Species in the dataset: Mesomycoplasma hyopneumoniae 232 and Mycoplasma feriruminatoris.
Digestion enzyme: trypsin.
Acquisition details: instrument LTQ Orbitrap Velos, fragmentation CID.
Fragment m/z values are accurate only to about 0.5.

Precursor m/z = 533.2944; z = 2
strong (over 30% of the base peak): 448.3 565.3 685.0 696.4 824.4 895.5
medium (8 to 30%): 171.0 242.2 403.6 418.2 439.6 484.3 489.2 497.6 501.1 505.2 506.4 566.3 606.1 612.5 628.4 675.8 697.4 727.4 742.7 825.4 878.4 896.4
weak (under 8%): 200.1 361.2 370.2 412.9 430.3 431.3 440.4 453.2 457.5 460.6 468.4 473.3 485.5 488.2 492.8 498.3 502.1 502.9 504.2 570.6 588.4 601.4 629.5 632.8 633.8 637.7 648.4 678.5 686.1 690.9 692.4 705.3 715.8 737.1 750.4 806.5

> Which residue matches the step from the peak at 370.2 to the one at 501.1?
Observed difference: 130.9. Matching residue: methionine (M). Residue mass: 131.0.

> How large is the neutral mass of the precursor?
A neutral mass of 1064.574 Da follows from (m/z − 1.00728) × 2.

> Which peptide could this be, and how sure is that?
1) AVAQMFGTIK (prob. 0.99)

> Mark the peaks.
361.2: y3
418.2: y4
565.3: y5
696.4: y6
824.4: y7
895.5: y8
448.3: y8(2+)
171.0: b2
370.2: b4
501.1: b5
648.4: b6
705.3: b7
878.4: y8-NH3
484.3: b5-NH3
473.3: a5
242.2: b3 or y2-H2O
502.1: b5 isotope
566.3: y5 isotope
697.4: y6 isotope
825.4: y7 isotope
896.4: y8 isotope

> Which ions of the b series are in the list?
b2, b4, b5, b6 and b7.

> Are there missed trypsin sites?
The peptide contains none.